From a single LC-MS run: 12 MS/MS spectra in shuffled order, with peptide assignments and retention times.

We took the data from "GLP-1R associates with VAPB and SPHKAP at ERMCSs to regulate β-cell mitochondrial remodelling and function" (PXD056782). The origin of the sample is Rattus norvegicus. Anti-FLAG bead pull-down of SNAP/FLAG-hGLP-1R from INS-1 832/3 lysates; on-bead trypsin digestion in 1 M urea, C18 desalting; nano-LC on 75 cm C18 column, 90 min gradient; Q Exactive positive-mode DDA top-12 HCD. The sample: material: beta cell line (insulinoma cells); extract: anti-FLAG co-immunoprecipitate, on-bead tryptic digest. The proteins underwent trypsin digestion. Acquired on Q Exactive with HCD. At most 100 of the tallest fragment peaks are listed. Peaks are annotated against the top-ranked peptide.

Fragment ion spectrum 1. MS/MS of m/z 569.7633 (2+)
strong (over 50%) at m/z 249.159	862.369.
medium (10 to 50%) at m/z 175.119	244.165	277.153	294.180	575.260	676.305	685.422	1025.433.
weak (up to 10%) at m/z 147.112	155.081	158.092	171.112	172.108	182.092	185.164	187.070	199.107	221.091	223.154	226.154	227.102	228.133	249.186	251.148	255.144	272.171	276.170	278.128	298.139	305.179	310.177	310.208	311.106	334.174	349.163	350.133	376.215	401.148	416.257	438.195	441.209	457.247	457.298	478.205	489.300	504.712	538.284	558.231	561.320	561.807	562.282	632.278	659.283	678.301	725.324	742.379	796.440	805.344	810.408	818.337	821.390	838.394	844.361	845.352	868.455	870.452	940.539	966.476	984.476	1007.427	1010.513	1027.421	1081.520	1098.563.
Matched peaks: {"158.09": "y1-NH3", "171.11": "TP-CO internal", "175.12": "y1", "187.07": "GE internal", "199.11": "TP internal", "221.09": "YG internal", "227.10": "PE internal", "249.16": "a2", "277.15": "b2", "278.13": "y2", "298.14": "PEA internal", "334.17": "b3", "349.16": "y3", "350.13": "YGE internal", "401.15": "PEAC internal", "478.21": "y4", "504.71": "y9-NH3^2", "558.23": "y5-NH3", "575.26": "y5", "659.28": "y6-NH3", "676.31": "y6", "805.34": "y7", "844.36": "y8-H2O", "845.35": "y8-NH3", "862.37": "y8", "1007.43": "y9-H2O", "1025.43": "y9"}
Possible peptides:
1. IYGETPEACR | 99%
Retention time: 48.3 min

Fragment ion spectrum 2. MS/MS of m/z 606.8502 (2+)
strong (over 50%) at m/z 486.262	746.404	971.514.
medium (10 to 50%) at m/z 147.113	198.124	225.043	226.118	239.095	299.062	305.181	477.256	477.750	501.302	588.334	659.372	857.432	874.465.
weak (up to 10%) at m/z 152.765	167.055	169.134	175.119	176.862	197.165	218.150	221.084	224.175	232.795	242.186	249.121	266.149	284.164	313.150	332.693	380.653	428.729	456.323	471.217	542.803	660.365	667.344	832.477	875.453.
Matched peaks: {"147.11": "y1", "198.12": "PQ-CO internal", "218.15": "y2", "224.18": "b2-H2O", "226.12": "PQ internal", "242.19": "b2", "305.18": "y3", "313.15": "PQS internal", "428.73": "y9-H2O^2", "471.22": "PQSAS internal", "477.26": "y10-H2O^2", "477.75": "y10-NH3^2", "486.26": "y10^2", "501.30": "y5", "542.80": "y11^2", "588.33": "y6", "659.37": "y7", "746.40": "y8", "857.43": "y9-NH3", "874.47": "y9", "971.51": "y10"}
Possible peptides:
1. KLPQSASPVSAK | 99%
Retention time: 38.8 min

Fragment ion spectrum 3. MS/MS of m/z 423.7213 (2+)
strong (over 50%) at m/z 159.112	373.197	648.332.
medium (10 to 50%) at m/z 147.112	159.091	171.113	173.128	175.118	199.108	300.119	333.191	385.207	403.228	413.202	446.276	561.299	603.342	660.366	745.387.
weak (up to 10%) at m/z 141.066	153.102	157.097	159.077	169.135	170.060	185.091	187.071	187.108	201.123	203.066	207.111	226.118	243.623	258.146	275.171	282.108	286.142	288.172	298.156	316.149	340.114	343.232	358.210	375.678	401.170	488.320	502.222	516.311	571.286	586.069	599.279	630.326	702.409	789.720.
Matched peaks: {"147.11": "y1", "157.10": "PS-CO internal", "159.09": "imm. W", "171.11": "a2", "185.09": "PS internal", "199.11": "b2", "203.07": "SD internal", "258.15": "a3", "282.11": "PSD-H2O internal", "286.14": "b3", "300.12": "PSD internal", "316.15": "SDL internal", "333.19": "y2", "373.20": "y6^2", "401.17": "b4", "413.20": "PSDL internal", "446.28": "y3", "561.30": "y4", "599.28": "PSDLW internal", "630.33": "y5-H2O", "648.33": "y5", "745.39": "y6"}
Possible peptides:
1. TPSDLWK | 99%
Retention time: 57.7 min

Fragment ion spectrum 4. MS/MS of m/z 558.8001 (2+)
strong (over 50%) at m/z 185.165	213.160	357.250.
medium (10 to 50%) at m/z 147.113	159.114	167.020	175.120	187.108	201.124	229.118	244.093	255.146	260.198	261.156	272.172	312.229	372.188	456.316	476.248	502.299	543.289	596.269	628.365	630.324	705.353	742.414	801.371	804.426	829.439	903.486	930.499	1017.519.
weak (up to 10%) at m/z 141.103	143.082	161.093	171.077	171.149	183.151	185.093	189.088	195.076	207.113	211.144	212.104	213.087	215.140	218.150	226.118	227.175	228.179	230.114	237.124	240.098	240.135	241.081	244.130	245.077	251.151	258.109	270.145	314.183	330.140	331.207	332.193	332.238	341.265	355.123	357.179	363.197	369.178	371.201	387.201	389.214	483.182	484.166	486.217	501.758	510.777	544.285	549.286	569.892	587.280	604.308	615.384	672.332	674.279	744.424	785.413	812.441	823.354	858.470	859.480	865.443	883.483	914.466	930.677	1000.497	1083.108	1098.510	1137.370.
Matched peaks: {"147.11": "y1", "159.11": "a2", "187.11": "b2", "260.20": "y2", "270.15": "b3-H2O", "357.18": "b4-H2O", "357.25": "y3", "363.20": "y7-NH3^2", "369.18": "GDVP internal", "456.32": "y4", "628.37": "y6", "742.41": "y7", "829.44": "y8", "930.50": "y9", "1000.50": "y10-NH3", "1017.52": "y10"}
Possible peptides:
1. VSTSNGDVPLK | 99%
Retention time: 45.3 min

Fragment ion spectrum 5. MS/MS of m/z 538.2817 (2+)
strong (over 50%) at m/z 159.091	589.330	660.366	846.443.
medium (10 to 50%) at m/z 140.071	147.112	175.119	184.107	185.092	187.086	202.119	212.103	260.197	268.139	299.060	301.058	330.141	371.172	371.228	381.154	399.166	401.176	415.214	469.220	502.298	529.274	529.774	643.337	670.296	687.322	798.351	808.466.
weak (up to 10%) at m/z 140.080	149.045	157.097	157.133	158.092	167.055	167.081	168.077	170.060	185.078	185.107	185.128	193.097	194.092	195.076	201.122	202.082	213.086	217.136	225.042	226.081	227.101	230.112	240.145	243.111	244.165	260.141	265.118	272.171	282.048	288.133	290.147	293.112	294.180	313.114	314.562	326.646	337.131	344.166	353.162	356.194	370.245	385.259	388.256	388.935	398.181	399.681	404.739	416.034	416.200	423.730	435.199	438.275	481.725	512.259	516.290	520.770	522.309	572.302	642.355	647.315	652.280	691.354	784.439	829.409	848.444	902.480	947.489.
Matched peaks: {"147.11": "y1", "159.09": "imm. W", "202.08": "SN internal", "202.12": "a2", "212.10": "b2-H2O", "213.09": "b2-NH3", "230.11": "b2", "243.11": "NQ internal", "260.14": "TW-CO internal", "260.20": "y2", "288.13": "TW internal", "330.14": "SNQ internal", "356.19": "NQL internal", "370.25": "y3-H2O", "371.23": "y3-NH3", "388.26": "y3", "398.18": "b3-H2O", "399.17": "b3-NH3", "401.18": "ASNQ internal", "415.21": "y7-NH3^2", "423.73": "y7^2", "469.22": "b4-H2O", "502.30": "y4", "529.27": "parent-H2O^2", "529.77": "parent-NH3^2", "572.30": "y5-NH3", "589.33": "y5", "642.36": "y6-H2O", "643.34": "y6-NH3", "660.37": "y6", "670.30": "b6-H2O", "798.35": "b7-H2O", "829.41": "y7-NH3", "846.44": "y7", "947.49": "y8"}
Possible peptides:
1. QTWASNQLK | 99%
Retention time: 49.0 min

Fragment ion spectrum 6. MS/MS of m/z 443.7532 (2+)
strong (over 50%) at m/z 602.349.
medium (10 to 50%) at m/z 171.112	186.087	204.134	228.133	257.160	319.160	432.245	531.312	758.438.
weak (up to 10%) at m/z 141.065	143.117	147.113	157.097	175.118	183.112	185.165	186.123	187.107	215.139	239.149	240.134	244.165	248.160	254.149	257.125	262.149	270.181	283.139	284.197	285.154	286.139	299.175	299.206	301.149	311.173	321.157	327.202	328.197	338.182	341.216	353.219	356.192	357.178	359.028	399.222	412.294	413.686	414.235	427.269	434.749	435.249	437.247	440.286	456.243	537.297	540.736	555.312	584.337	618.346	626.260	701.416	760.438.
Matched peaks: {"143.12": "VA-CO internal", "147.11": "y1", "157.10": "GV internal", "171.11": "VA internal", "186.09": "b3", "186.12": "y2-H2O", "187.11": "y2-NH3", "204.13": "y2", "228.13": "AGV internal", "257.16": "a4", "270.18": "VAV internal", "284.20": "AVL internal", "285.15": "b4", "286.14": "LDG internal", "301.15": "y3-H2O", "319.16": "y3", "327.20": "GVAV internal", "328.20": "a5", "338.18": "b5-H2O", "356.19": "b5", "399.22": "AVLD internal", "414.24": "y4-H2O", "432.25": "y4", "434.75": "parent-H2O^2", "437.25": "b6-H2O", "531.31": "y5", "584.34": "y6-H2O", "602.35": "y6", "701.42": "y7", "758.44": "y8"}
Possible peptides:
1. GAGVAVLDGK | 99%
Retention time: 52.4 min

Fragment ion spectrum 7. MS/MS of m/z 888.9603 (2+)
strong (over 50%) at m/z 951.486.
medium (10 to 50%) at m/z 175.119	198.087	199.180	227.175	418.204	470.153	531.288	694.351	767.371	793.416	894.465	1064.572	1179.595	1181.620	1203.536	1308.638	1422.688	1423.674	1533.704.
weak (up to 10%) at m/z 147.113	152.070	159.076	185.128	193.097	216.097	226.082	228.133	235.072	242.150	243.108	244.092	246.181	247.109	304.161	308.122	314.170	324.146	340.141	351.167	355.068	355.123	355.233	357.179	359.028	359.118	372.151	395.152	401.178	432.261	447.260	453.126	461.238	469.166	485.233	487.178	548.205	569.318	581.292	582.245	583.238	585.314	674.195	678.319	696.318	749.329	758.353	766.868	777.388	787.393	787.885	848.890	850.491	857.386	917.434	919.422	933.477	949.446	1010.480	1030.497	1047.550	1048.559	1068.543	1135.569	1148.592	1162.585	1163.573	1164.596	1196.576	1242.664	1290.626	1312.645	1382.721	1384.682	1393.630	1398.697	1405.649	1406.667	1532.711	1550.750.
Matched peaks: {"159.08": "GT internal", "175.12": "y1", "199.18": "a2", "216.10": "NE-CO internal", "226.08": "NE-H2O internal", "227.18": "b2", "228.13": "LN internal", "242.15": "LQ internal", "243.11": "QN internal", "244.09": "NE internal", "304.16": "y2", "355.23": "b3", "357.18": "LNE internal", "359.12": "NED internal", "372.15": "QNE internal", "401.18": "y3-NH3", "418.20": "y3", "485.23": "LQNE internal", "487.18": "QNED internal", "531.29": "y4", "581.29": "b5-NH3", "694.35": "y5", "696.32": "b6-NH3", "766.87": "y13-H2O^2", "767.37": "y13-NH3^2", "793.42": "y6", "894.47": "y7", "933.48": "y8-H2O", "951.49": "y8", "1047.55": "y9-NH3", "1064.57": "y9", "1162.59": "y10-NH3", "1179.60": "y10", "1290.63": "y11-H2O", "1308.64": "y11", "1405.65": "y12-NH3", "1422.69": "y12", "1533.70": "y13-NH3", "1550.75": "y13"}
Possible peptides:
1. LLQNEDLGTVYLNER | 99%
Retention time: 81.0 min

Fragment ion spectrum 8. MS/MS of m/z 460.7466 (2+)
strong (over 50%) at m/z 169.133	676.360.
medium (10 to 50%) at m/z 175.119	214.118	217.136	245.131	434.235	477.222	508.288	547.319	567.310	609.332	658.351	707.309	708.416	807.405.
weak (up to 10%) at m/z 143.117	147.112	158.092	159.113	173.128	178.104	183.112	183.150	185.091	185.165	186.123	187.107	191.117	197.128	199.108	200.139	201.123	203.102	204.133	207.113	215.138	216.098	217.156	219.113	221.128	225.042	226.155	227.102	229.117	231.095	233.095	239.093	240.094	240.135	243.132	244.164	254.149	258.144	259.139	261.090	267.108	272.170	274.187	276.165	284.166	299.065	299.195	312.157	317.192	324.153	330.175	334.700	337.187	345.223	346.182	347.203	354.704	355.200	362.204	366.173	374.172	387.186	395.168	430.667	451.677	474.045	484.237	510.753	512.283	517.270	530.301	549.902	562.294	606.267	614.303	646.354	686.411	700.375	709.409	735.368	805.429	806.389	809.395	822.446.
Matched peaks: {"158.09": "y1-NH3", "173.13": "LS-CO internal", "175.12": "y1", "183.11": "LS-H2O internal", "201.12": "LS internal", "215.14": "EL-CO internal", "217.14": "a2", "233.10": "ME-CO internal", "243.13": "EL internal", "245.13": "b2", "259.14": "y2-NH3", "261.09": "ME internal", "276.17": "y2", "330.18": "y3-NH3", "346.18": "a3", "347.20": "y3", "374.17": "b3", "434.24": "y4", "547.32": "y5", "658.35": "y6-H2O", "676.36": "y6", "807.41": "y7"}
Possible peptides:
1. LMELSATR | 99%
Retention time: 55.5 min

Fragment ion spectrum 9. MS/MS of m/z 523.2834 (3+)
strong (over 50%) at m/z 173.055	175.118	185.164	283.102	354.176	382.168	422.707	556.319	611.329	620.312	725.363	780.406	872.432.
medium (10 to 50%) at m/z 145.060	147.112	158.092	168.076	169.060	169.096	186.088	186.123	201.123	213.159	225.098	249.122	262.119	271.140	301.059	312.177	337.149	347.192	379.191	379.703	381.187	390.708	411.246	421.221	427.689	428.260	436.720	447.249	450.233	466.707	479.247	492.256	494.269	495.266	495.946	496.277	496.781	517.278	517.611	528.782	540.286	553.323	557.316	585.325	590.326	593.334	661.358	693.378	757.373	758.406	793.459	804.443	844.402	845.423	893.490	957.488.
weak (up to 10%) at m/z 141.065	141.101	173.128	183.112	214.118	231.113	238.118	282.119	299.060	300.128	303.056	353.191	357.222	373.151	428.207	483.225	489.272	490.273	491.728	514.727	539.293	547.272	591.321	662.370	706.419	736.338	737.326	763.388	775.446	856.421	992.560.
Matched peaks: {"158.09": "a2", "168.08": "b2-H2O", "169.06": "b2-NH3", "175.12": "y1", "186.09": "b2", "238.12": "y4-NH3^2", "271.14": "GNV internal", "282.12": "b3-H2O", "283.10": "b3-NH3", "300.13": "b3", "347.19": "y6-CH4SO^2", "357.22": "y3-CH4SO", "379.19": "y6^2", "381.19": "b4-H2O", "382.17": "b4-NH3", "390.71": "y7-CH4SO^2", "421.22": "y3", "422.71": "y7^2", "428.26": "y4-CH4SO", "447.25": "y8-CH4SO^2", "479.25": "y8^2", "492.26": "y4", "494.27": "b5-H2O", "496.78": "y9-CH4SO^2", "517.28": "parent-H2O^3", "517.61": "parent-NH3^3", "528.78": "y9^2", "553.32": "y10-CH4SO^2", "556.32": "y5-CH4SO", "585.33": "y10^2", "593.33": "b6-H2O", "620.31": "y5", "693.38": "y6-CH4SO", "706.42": "b7-H2O", "757.37": "y6", "780.41": "y7-CH4SO", "793.46": "b8-H2O", "844.40": "y7", "893.49": "y8-CH4SO", "957.49": "y8", "992.56": "y9-CH4SO"}
Possible peptides:
1. QGNVLVISHQAVM(ox)R | 99%
Retention time: 51.7 min

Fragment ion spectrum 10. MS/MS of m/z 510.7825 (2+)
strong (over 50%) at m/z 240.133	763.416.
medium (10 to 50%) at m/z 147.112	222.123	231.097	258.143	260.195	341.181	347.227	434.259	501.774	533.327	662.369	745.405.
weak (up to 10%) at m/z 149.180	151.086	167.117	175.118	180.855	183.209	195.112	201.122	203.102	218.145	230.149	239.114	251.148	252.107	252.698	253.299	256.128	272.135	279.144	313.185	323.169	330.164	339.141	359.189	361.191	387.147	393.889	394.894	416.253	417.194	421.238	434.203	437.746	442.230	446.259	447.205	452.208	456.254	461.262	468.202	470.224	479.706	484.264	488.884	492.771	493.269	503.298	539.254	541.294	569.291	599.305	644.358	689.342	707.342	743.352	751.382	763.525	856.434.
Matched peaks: {"147.11": "y1", "201.12": "SL internal", "203.10": "TE-CO internal", "230.15": "a2", "231.10": "TE internal", "240.13": "b2-H2O", "258.14": "b2", "260.20": "y2", "330.16": "TEV internal", "341.18": "b3-H2O", "347.23": "y3", "359.19": "b3", "417.19": "TEVS internal", "434.26": "y4", "437.75": "y8-NH3^2", "446.26": "y8^2", "470.22": "b4-H2O", "501.77": "parent-H2O^2", "533.33": "y5", "569.29": "b5-H2O", "644.36": "y6-H2O", "662.37": "y6", "743.35": "b7-H2O", "745.41": "y7-H2O", "763.42": "y7", "856.43": "b8-H2O"}
Possible peptides:
1. EKTEVSSLK | 99%
Retention time: 34.4 min

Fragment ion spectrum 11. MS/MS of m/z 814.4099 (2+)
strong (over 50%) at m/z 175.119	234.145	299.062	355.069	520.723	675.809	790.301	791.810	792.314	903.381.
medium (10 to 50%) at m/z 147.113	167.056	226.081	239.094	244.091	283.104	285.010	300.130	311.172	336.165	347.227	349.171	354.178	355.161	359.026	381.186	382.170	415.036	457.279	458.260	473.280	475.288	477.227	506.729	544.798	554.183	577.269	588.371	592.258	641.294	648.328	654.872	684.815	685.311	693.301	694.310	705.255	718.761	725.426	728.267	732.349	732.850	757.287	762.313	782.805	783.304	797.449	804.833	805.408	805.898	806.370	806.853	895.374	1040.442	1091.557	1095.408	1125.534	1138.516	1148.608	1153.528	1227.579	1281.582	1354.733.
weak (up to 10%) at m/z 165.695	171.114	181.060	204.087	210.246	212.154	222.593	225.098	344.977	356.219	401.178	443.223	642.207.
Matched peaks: {"147.11": "y1", "347.23": "y3", "401.18": "b3", "457.28": "y4-H2O", "458.26": "y4-NH3", "475.29": "y4", "520.72": "b8^2", "577.27": "b9^2", "588.37": "y5", "641.29": "b10^2", "675.81": "b11-H2O^2", "684.82": "b11^2", "685.31": "b11^2+i", "725.43": "y6", "732.35": "b12-H2O^2", "732.85": "b12-NH3^2", "790.30": "b6", "805.41": "parent-H2O^2", "805.90": "parent-NH3^2", "903.38": "b7", "1040.44": "b8", "1125.53": "a9", "1153.53": "b9", "1281.58": "b10"}
Possible peptides:
1. ERDEMEIHLQSLK | 95%
Retention time: 57.7 min

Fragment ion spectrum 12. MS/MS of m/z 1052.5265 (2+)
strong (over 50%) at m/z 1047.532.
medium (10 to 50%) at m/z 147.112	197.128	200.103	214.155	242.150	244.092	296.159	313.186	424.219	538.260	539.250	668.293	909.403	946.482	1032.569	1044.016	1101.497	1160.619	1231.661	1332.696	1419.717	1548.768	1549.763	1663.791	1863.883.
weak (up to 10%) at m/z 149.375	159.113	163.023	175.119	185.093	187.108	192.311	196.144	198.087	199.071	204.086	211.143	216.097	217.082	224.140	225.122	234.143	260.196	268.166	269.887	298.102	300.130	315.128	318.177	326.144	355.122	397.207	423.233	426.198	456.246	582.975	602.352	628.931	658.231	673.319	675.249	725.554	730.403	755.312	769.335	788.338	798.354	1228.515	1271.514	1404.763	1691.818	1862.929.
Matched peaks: {"147.11": "y1", "199.07": "ES-H2O internal", "200.10": "AQ internal", "214.16": "a2", "216.10": "QD-CO internal", "217.08": "ES internal", "224.14": "b2-H2O", "225.12": "b2-NH3", "242.15": "b2", "244.09": "QD internal", "260.20": "y2", "296.16": "b3-NH3", "313.19": "b3", "315.13": "AQD internal", "423.23": "b4-H2O", "424.22": "b4-NH3", "456.25": "NDIL internal", "538.26": "b5-H2O", "539.25": "b5-NH3", "602.35": "y5", "668.29": "b6-NH3", "730.40": "y6", "755.31": "b7-NH3", "946.48": "y8", "1044.02": "parent-NH3^2", "1047.53": "y9", "1160.62": "y10", "1231.66": "y11", "1332.70": "y12", "1419.72": "y13", "1548.77": "y14", "1663.79": "y15", "1862.93": "y17"}
Possible peptides:
1. QLAQDESTAITSEQNDILK | 99%
Retention time: 74.7 min